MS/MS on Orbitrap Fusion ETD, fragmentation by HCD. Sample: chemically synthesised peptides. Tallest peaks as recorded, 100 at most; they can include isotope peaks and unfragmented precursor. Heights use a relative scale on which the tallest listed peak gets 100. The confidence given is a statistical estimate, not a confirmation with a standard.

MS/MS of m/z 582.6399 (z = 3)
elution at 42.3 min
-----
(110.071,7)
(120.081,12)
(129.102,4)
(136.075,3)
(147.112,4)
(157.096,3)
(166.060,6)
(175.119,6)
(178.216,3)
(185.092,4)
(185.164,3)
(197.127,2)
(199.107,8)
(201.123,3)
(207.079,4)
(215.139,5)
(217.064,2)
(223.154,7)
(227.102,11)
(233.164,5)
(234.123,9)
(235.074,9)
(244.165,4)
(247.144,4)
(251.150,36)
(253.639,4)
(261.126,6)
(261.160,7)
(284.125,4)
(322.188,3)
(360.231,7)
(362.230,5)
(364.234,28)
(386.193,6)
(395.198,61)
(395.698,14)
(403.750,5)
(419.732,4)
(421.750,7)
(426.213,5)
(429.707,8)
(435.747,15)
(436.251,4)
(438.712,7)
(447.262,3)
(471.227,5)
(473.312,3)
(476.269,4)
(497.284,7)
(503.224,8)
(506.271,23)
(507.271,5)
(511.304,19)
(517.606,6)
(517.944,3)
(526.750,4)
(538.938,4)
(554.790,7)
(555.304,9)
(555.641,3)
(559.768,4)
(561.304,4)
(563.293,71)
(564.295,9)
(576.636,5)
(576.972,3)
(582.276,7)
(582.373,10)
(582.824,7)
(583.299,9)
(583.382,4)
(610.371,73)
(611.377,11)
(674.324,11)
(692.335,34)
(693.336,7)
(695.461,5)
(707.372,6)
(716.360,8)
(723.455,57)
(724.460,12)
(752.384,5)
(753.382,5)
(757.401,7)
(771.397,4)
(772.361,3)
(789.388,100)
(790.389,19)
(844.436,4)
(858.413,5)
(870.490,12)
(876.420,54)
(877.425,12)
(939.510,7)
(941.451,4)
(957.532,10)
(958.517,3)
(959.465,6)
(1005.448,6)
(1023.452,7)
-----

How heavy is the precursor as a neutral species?
1744.898 Da, which is the difference m/z − 1.00728 multiplied by 3.

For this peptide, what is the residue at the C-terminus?
Arginine, R.

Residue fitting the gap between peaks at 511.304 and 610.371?
The step is 99.067; valine (V) has residue mass 99.068 and matches it.

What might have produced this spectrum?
{"LHIFVIM[+15.9949]SPEGPSFR": "confident"}

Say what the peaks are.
[(175.12, "y1"), (322.19, "y2"), (506.27, "y4"), (253.64, "y4(2+)"), (563.29, "y5"), (692.34, "y6"), (789.39, "y7"), (395.20, "y7(2+)"), (876.42, "y8"), (438.71, "y8(2+)"), (1023.45, "y9"), (251.15, "b2"), (364.23, "b3"), (511.30, "b4"), (610.37, "b5"), (723.46, "b6"), (362.23, "b6(2+)"), (870.49, "b7"), (435.75, "b7(2+)"), (674.32, "y6-H2O"), (772.36, "y7-NH3"), (386.19, "y7-H2O(2+)"), (858.41, "y8-H2O"), (429.71, "y8-H2O(2+)"), (959.47, "y9-CH4SO"), (1005.45, "y9-H2O"), (503.22, "y9-H2O(2+)"), (559.77, "y10-H2O(2+)"), (939.51, "b8-H2O"), (223.15, "a2"), (582.37, "a5"), (695.46, "a6"), (561.30, "parent-CH4SO(3+)"), (576.64, "parent-H2O(3+)"), (157.10, "SP-CO internal"), (185.09, "SP internal"), (199.11, "PE-CO internal"), (207.08, "M[+15.9949]S-CO internal"), (217.06, "M[+15.9949]S-H2O internal"), (227.10, "PE internal"), (233.16, "IF-CO internal"), (235.07, "M[+15.9949]S internal"), (247.14, "FV internal"), (261.13, "IM[+15.9949] internal"), (261.16, "IF internal"), (284.13, "PEG internal"), (360.23, "IFV internal"), (473.31, "IFVI internal"), (497.28, "HIFV internal"), (110.07, "immonium H"), (120.08, "immonium F"), (395.70, "y7(2+) iso1"), (436.25, "b7(2+) iso1"), (507.27, "y4 iso1"), (564.30, "y5 iso1"), (576.97, "parent-H2O(3+) iso1"), (583.38, "a5 iso1"), (611.38, "b5 iso1"), (693.34, "y6 iso1"), (724.46, "b6 iso1"), (790.39, "y7 iso1"), (877.43, "y8 iso1")]

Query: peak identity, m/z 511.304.
m/z 511.304, ion b4, the first 4 residues (LHIF), charge 1+.

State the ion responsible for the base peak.
At m/z 789.388: y7, corresponding to the last 7 residues (PEGPSFR), charge 1+.

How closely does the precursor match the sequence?
From the calculated m/z, 582.6396, an error of +0.5 ppm follows.

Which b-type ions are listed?
b2, b3, b4, b5, b6 and b7.